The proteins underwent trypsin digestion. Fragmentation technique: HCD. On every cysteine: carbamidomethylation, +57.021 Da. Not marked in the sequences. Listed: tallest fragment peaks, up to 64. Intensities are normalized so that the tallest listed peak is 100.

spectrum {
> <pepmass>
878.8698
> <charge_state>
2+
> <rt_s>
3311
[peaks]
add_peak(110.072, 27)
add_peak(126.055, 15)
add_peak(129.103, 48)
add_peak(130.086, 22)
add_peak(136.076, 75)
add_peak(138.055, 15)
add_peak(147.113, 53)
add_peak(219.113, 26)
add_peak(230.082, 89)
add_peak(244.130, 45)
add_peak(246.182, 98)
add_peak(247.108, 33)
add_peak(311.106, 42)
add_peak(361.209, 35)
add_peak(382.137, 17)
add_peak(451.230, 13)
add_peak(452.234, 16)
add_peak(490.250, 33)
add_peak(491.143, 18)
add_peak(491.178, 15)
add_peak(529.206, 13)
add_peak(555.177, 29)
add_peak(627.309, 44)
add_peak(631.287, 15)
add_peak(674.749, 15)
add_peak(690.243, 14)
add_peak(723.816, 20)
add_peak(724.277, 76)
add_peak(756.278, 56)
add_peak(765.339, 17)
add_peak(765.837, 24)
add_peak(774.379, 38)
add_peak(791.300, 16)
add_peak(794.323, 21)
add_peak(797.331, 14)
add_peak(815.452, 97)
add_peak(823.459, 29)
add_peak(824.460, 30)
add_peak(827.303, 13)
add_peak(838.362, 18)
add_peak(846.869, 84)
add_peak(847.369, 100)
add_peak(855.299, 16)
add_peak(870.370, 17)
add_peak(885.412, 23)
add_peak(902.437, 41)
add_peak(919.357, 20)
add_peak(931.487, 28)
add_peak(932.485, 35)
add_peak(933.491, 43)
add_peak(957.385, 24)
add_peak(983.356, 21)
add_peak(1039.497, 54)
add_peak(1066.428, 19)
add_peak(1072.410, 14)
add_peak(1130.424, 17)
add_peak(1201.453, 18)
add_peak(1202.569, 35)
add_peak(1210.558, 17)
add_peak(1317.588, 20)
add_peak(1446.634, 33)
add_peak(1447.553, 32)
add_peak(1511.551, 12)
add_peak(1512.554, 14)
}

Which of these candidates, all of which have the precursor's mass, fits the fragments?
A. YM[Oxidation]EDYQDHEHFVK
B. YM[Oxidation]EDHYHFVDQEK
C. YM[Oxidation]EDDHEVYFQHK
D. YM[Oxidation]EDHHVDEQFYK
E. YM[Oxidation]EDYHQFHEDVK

E.

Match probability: 99%
Fragment annotation: immonium H (110.072), y1-H2O (129.103), y1-NH3 (130.086), immonium Y (136.076), y1 (147.113), y2 (246.182), b2-CH4SO (247.108), b2 (311.106), y3 (361.209), int(HED) (382.137), y4 (490.250), b4-CH4SO (491.178), int(FHED) (529.206), b4 (555.177), y5 (627.309), y11^2 (723.816), b11^2 (756.278), y12-CH4SO^2 (765.339), y12-CH4SO^2 M+1 (765.837), y6 (774.379), b6-CH4SO (791.300), y12^2 (797.331), a6 (827.303), parent-CH4SO^2 (846.869), parent-CH4SO^2 M+1 (847.369), b6 (855.299), y7-NH3 (885.412), y7 (902.437), b7-CH4SO (919.357), b7 (983.356), y8 (1039.497), b8-CH4SO (1066.428), b8 (1130.424), y9 (1202.569), y10 (1317.588), y11 (1446.634), b11-CH4SO (1447.553), b11 (1511.551), b11 M+1 (1512.554)